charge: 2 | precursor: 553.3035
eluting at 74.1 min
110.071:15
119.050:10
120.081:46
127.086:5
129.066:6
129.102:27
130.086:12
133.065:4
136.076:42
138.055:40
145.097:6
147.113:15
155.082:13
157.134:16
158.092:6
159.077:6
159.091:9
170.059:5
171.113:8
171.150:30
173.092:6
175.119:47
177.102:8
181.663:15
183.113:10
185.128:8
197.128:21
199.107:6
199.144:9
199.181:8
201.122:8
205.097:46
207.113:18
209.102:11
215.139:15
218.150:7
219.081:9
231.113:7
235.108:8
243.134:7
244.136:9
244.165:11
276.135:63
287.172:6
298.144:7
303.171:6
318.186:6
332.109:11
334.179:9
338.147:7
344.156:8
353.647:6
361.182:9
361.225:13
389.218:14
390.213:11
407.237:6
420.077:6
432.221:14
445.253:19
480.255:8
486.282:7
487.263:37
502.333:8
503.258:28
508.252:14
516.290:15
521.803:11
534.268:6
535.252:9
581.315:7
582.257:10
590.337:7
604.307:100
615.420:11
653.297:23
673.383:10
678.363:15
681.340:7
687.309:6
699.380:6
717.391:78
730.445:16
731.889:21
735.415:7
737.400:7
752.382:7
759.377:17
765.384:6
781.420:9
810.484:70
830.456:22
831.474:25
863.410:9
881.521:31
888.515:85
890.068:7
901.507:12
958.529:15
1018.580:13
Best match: FGALLTAAADR
Certainty: 99%
Theoretical neutral mass: 1104.5928 Da
Bond coverage: 9 of 10
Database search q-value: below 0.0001
Marked peaks: F immonium at 120.081; y1-NH3 at 158.092; y1 at 175.119; a2 at 177.102; b2 at 205.097; b3 at 276.135; y3-NH3 at 344.156; y3 at 361.182; a4 at 361.225; b4 at 389.218; y4 at 432.221; y5 at 503.258; y6 at 604.307; y7-H2O at 699.380; y7 at 717.391; y9 at 901.507; y10 at 958.529

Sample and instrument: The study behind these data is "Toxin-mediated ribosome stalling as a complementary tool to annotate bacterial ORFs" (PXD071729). This sample is of Mycobacterium tuberculosis H37Rv origin. The digest was prepared with trypsin. Spectrometer: Orbitrap Eclipse.